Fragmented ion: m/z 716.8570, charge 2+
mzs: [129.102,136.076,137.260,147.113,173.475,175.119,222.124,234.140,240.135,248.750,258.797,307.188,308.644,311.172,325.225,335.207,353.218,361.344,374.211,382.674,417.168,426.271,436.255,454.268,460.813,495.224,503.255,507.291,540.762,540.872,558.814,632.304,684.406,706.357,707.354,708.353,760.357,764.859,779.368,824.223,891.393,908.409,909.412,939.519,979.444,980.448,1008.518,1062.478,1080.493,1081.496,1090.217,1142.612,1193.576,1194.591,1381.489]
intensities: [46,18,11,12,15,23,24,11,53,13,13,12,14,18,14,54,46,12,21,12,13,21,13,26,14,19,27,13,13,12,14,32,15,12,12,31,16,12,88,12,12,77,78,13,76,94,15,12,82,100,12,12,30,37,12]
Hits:
1. (pyro)-QKLTAEFEEAQR (confidence 99%)
Mods: cyclisation to pyroglutamate on the N-terminus
Explained intensity: 67%
Cleavages seen: 9 of 11
Taxon: Mus musculus
Neutral mass: 1431.699 Da
Residues the ladder does not order: Q1-K2, A10-Q11
Marked peaks:
1081.496: y9 M+1
980.448: y8 M+1
779.368: y6
1080.493: y9
909.412: y7 M+1
908.409: y7
979.444: y8
335.207: b3-H2O
240.135: b2
353.218: b3
632.304: y5
1193.576: y10
503.255: y4
454.268: b4
222.124: b2-H2O
175.119: y1
374.211: y3
426.271: a4
325.225: a3
436.255: b4-H2O
507.291: b5-H2O
1062.478: y9-H2O
891.393: y7-NH3

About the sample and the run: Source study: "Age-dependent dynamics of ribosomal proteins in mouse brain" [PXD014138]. The sample was taken from Mus musculus. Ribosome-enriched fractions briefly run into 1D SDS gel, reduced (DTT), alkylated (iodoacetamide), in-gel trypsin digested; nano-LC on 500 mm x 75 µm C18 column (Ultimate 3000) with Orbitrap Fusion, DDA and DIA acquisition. Sample conditions: strain: CD-1 IGS. Digested with trypsin. Acquisition instrument: Orbitrap Fusion.